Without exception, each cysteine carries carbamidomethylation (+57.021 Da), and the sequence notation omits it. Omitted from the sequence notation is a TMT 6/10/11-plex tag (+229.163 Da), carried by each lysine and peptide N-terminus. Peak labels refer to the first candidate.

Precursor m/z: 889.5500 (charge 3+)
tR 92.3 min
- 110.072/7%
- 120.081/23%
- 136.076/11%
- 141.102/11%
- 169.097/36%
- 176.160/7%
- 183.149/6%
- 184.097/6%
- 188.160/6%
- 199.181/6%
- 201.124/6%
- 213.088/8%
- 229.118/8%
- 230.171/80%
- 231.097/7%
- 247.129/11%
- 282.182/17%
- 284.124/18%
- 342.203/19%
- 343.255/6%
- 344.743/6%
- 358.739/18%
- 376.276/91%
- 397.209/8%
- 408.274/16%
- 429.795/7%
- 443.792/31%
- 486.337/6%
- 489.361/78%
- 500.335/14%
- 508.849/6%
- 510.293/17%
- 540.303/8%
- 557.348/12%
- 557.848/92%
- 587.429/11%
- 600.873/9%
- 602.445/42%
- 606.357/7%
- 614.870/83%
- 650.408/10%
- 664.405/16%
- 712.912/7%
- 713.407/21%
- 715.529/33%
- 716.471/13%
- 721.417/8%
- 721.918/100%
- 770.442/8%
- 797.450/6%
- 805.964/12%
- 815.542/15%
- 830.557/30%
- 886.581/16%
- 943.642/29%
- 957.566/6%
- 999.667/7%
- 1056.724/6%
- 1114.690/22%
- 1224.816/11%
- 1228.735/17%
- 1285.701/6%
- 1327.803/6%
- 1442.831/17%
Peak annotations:
376.276: y1 +K
489.361: y2 +I
602.445: y3 +I
715.529: y4 +L
830.557: y5 +D
943.642: y6 +L
1056.724: y7 +I
1224.816: y9 +PA
587.429: b1 +K
716.471: b2 +E
358.739: b2++
815.542: b3 +V
408.274: b3++
886.581: b4 +A
443.792: b4++
999.667: b5 +L
500.335: b5++
1114.690: b6 +D
557.848: b6++
1228.735: b7 +N
614.870: b7++
1327.803: b8 +V
664.405: b8++
1442.831: b9 +D
721.918: b9++
770.442: b10++ +P
805.964: b11++ +A
606.357: b7-NH3++
712.912: b9-H2O++
713.407: b9-NH3++
797.450: b11-NH3++
141.102: int. PA-CO
169.097: int. PA
201.124: int. EV-CO
213.088: int. DP
229.118: int. EV
282.182: int. PAI
284.124: int. DPA
342.203: int. ILD
397.209: int. DPAI
510.293: int. PAILD
230.171: intact tag
Candidate peptides:
1. KEVALDNVDPAILDLIIK | secure
Formula: C114[13C]12H215N24[15N]3O34
Calculated monoisotopic mass: 2665.6238 Da
Error: +1.6 ppm
Intensity explained: 86%
Backbone bonds with an ion: 17 of 17
Source protein: Kelch-like protein 41 (Klhl41, A2AUC9)
Taxon: Mus musculus
Observed mass: 2665.628 Da
Order not shown by the fragments: none

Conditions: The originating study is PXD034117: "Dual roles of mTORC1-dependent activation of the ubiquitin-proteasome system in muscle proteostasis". Sample origin: Mus musculus. Recorded for this sample: material: skeletal muscle. Enzymatic digestion was performed using trypsin. The peptides were measured on Q Exactive HF.